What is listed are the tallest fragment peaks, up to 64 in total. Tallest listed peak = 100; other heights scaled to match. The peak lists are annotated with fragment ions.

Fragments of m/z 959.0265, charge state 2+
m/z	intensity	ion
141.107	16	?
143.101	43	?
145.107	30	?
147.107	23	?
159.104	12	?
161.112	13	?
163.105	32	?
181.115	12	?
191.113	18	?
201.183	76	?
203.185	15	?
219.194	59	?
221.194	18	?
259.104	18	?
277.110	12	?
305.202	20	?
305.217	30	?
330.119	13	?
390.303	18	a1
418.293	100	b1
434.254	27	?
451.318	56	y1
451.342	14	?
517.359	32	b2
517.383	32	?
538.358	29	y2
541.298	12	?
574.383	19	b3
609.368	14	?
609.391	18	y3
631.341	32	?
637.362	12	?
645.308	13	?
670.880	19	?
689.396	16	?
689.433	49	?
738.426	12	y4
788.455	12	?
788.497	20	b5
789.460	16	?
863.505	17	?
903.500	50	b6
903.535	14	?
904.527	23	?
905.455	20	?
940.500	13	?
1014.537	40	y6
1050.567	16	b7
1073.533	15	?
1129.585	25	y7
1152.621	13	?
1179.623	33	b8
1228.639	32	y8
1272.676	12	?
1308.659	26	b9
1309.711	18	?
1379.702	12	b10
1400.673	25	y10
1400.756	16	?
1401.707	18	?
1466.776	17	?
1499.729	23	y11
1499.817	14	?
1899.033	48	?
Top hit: [+304.2054]-LVGDVDFEEASK[+304.2054] (almost certain)
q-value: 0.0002

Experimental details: Species: Arachis hypogaea. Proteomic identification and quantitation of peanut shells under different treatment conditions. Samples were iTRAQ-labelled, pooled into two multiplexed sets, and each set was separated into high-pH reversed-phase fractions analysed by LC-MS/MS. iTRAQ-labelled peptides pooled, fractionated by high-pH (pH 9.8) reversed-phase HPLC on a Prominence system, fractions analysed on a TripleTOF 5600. The sample: run type: fraction series; material: shell; extract: high-pH reversed-phase peptide fraction; itraq channels: mixed treatment conditions. Protein digestion was performed with trypsin. Mass spectrometer used: TripleTOF 5600.